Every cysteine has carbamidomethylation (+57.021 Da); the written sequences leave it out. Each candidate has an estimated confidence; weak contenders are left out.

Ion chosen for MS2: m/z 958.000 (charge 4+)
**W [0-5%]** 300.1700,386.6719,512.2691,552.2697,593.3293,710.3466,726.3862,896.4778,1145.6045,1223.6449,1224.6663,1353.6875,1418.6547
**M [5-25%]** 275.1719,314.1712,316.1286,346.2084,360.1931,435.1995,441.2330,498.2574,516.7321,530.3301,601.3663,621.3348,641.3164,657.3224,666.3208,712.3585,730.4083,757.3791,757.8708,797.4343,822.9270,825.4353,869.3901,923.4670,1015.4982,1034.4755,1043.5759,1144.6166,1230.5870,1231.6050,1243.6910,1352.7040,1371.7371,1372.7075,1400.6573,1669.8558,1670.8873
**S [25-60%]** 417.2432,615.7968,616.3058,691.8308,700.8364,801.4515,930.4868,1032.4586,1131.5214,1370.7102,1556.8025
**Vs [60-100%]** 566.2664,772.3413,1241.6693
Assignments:
mz,ion
275.1719,y2
346.2084,y3
417.2432,y4
530.3301,y5
601.3663,y6
730.4083,y7
801.4515,y8
930.4868,y9
1043.5759,y10
1144.6166,y11
1241.6693,y12
621.3348,y12++
1370.7102,y13
1556.8025,y14
1669.8558,y15
657.3224,b6
772.3413,b7
386.6719,b7++
869.3901,b8
435.1995,b8++
1032.4586,b9
516.7321,b9++
1131.5214,b10
566.2664,b10++
1230.5870,b11
615.7968,b11++
666.3208,b12++
1418.6547,b13
822.9270,b15++
1223.6449,y12-H2O
1224.6663,y12-NH3
1352.7040,y13-H2O
1353.6875,y13-NH3
1400.6573,b13-H2O
700.8364,b13-H2O++
757.3791,b14-H2O++
757.8708,b14-NH3++
1015.4982,b19-NH3++
300.1700,int. LW
314.1712,int. LAE
316.1286,int. WE
360.1931,int. PYV
441.2330,int. EPTL
512.2691,int. PTLEA
641.3164,int. PTLEAE
ID: RPASNMDPYVVTSLLAETTLLWEPTLEAEALAAQK (confidence 99%)
Modified residues: none
Chemical formula: C171H274N42O55S
Calculated monoisotopic mass: 3827.9655 Da
Explained intensity: 82%
Measured neutral mass: 3827.971 Da

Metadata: The sample originates from Glycine max. Soybean seeds were inoculated with the rhizobacteria Rhizobium sp. SL42, Hydrogenophaga sp. SL48, or both, with or without Bradyrhizobium japonicum, and grown under optimal or 150 mM NaCl conditions. Leaf proteomes were compared between inoculated and control plants to study growth promotion and salt stress responses. The peptides come from proteins digested with trypsin. Data acquired on Q Exactive HF.